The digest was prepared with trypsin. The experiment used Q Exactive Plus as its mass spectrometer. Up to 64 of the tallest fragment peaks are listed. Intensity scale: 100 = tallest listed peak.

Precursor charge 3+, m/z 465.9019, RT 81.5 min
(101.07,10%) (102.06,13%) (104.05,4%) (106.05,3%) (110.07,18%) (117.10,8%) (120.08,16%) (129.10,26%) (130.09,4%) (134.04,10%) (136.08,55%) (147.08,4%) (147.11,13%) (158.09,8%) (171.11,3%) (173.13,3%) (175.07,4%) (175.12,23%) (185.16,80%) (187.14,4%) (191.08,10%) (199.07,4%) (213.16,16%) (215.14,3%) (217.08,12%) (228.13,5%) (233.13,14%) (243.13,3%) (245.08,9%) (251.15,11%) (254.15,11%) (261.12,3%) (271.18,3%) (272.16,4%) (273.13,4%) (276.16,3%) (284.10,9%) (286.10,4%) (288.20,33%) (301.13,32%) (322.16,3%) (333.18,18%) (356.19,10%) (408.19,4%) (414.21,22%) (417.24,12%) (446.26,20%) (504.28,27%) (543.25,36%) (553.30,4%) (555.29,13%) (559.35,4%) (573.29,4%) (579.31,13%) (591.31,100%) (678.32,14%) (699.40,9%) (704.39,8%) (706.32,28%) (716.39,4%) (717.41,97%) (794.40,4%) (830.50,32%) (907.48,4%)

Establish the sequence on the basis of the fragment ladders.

Precursor m/z = 465.9019, charge = 3+, neutral mass = 1394.684 Da.

For the y series, read from the C-terminus and start from water plus a proton (19.018):
y1 175.12: +156.10 = R
y2 288.20: +113.08 = L/I
y3 417.24: +129.04 = E
y4 504.28: +87.04 = S
y5 591.31: +87.03 = S
Subtract the last y ion from the whole peptide (MH+): 804.38 = residues left unassigned

Stepping through the b ions from the N-terminus, beginning from a proton (1.007):
b2 301.13: +300.12 = maybe H + Y, or N + W; order not shown
b3 414.21: +113.08 = L/I
b4 543.25: +129.04 = E
b5 706.32: +163.07 = Y

Across the two ladders, b 706.32 to the complement of y 591.31: 99.07 = V

These steps get as far as <300.12>LEYVSSELR, leaving the gaps open. Each L may be isoleucine.

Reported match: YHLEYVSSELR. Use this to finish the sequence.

The gap of 300.12 is YH, calculated 300.122.
Its calculated mass is 1394.683 Da, and the precursor gives 1394.684.

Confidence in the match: near certain, 99%
Fragment annotation:
| m/z | ion |
|---|---|
| 591.31 | y5 |
| 136.08 | Imm-Y |
| 543.25 | b4 |
| 288.20 | y2 |
| 301.13 | b2 |
| 706.32 | b5 |
| 504.28 | y4 |
| 175.12 | y1 |
| 414.21 | b3 |
| 110.07 | Imm-H |
| 678.32 | a5 |
| 102.06 | Imm-E |
| 417.24 | y3 |
| 217.08 | int. SE |
| 251.15 | int. HL |
| 158.09 | y1-NH3 |
| 175.07 | int. SS |
| 199.07 | int. SE-H2O |
| 147.08 | int. SS-CO |
| 273.13 | a2 |
| 573.29 | y5-H2O |
| 271.18 | y2-NH3 |
| 215.14 | int. LE-CO |
| 243.13 | int. LE |